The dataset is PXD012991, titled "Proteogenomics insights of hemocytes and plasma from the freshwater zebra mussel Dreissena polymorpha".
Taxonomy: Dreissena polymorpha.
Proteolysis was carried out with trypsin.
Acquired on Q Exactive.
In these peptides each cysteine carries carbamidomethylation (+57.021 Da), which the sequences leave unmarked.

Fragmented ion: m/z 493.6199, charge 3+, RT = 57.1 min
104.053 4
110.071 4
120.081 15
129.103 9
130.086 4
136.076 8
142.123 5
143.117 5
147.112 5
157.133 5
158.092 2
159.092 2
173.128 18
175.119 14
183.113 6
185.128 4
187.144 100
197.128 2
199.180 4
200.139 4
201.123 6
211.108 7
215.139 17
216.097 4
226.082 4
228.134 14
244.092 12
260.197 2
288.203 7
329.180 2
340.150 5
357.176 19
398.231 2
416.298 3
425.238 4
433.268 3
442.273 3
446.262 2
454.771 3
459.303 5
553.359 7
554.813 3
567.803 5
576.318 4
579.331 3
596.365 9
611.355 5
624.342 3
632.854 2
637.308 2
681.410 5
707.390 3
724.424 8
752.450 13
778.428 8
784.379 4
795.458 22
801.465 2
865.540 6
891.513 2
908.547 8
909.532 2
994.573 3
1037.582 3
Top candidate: TILNEIAQHK[Carbamyl]IR
Estimated confidence: 90%
Other candidates: nothing close
Formula: C64H111N21O19
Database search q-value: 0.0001
Protein match: Septin-7 (DPMN_193082, A0A9D3Y618)
Neutral mass: 1477.838 Da
Stretches of unproven order: T1-I2
Ion assignments:
175.12 → y1 +R
288.20 → y2 +I
459.30 → y3 +K[Carbamyl]
596.37 → y4 +H
724.42 → y5 +Q
795.46 → y6 +A
398.23 → y6 2+
908.55 → y7 +I
454.77 → y7 2+
1037.58 → y8 +E
576.32 → y9 2+ +N
632.85 → y10 2+ +L
215.14 → b2 +TI
442.27 → b4 +LN
158.09 → y1-NH3
579.33 → y4-NH3
707.39 → y5-NH3
778.43 → y6-NH3
891.51 → y7-NH3
446.26 → y7-NH3 2+
567.80 → y9-NH3 2+
624.34 → y10-NH3 2+
197.13 → b2-H2O
425.24 → b4-NH3
187.14 → a2
157.13 → IA-CO internal
185.13 → IA internal
200.14 → LN-CO internal
216.10 → NE-CO internal
226.08 → NE-H2O internal
228.13 → LN internal
244.09 → NE internal
357.18 → LNE internal
110.07 → imm(H)